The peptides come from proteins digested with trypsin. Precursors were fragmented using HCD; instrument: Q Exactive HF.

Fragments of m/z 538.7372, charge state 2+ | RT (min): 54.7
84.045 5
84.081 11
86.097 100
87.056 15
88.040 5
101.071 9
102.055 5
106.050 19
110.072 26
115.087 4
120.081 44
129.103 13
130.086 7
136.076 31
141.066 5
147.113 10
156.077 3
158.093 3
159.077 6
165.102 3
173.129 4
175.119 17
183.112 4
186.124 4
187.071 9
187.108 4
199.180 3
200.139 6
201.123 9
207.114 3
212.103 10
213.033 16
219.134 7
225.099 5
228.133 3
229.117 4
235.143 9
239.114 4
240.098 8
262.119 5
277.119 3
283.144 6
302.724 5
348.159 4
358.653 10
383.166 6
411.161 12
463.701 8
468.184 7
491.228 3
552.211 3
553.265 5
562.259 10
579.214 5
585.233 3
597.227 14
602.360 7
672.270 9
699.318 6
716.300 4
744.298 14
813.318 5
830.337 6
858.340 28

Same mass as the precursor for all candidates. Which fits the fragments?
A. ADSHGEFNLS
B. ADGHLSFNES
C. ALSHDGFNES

Answer: A

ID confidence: high, 99%
Fragment assignments:
mz,ion
84.045,Imm-E-H2O
86.097,Imm-L/I
87.056,Imm-N
88.040,y1-H2O
102.055,Imm-E
106.050,y1
110.072,Imm-H
120.081,Imm-F
159.077,a2
187.071,b2
200.139,int NL-CO
201.123,y2-H2O
219.134,y2
225.099,int SH
228.133,int NL
262.119,int FN
277.119,int EF
383.166,a4
411.161,b4
468.184,b5
579.214,b6-H2O
597.227,b6
716.300,a7
744.298,b7
858.340,b8